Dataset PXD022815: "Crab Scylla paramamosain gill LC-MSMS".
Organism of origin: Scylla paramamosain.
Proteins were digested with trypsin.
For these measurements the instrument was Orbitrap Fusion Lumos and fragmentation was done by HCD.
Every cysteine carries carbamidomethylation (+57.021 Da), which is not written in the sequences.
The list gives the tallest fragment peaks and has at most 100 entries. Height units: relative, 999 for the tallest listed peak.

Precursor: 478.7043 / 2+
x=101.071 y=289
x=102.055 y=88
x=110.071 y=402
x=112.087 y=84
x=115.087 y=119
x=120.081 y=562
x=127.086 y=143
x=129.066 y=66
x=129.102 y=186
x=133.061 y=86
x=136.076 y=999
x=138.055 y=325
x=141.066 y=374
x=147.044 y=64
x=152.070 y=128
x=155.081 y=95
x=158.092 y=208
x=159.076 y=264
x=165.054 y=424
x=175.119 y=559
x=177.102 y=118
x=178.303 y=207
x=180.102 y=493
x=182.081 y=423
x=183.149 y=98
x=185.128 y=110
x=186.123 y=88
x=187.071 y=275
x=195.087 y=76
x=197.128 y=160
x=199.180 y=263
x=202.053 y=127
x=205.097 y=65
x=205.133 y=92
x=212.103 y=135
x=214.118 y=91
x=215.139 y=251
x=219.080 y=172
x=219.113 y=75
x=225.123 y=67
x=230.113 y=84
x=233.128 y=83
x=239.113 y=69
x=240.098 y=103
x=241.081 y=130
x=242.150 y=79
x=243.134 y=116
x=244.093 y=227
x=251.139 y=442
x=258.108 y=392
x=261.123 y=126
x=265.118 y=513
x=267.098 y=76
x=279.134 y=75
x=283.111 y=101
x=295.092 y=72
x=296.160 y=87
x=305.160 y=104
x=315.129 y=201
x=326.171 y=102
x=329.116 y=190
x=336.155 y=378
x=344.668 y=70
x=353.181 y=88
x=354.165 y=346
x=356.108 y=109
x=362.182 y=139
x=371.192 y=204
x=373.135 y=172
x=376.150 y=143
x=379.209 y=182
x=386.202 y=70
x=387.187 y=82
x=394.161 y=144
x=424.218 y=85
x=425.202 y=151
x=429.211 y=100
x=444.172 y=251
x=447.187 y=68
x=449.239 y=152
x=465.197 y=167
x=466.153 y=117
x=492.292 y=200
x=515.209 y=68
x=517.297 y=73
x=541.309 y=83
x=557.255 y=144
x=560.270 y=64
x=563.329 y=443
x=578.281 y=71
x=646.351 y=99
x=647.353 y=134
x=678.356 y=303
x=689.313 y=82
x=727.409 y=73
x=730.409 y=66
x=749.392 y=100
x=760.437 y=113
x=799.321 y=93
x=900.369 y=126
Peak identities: 182.081 -> y1 +Y | 329.116 -> y2 +M(ox) | 187.071 -> b2 +AD | 315.129 -> b3 +Q | 444.172 -> b4 +E | 557.255 -> b5 +L | 265.118 -> y2-CH4SO | 336.155 -> y3-CH4SO | 449.239 -> y4-CH4SO | 578.281 -> y5-CH4SO | 159.076 -> a2 | 101.071 -> Imm-Q | 102.055 -> Imm-E | 136.076 -> Imm-Y
Proposed sequence: ADQELAM(ox)Y [high]
Error: -1.7 ppm | Explained intensity: 24% | Cleavages seen: 6 of 7 | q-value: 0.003 | Neutral mass: 955.394 Da | Order not shown by the fragments: A1-D2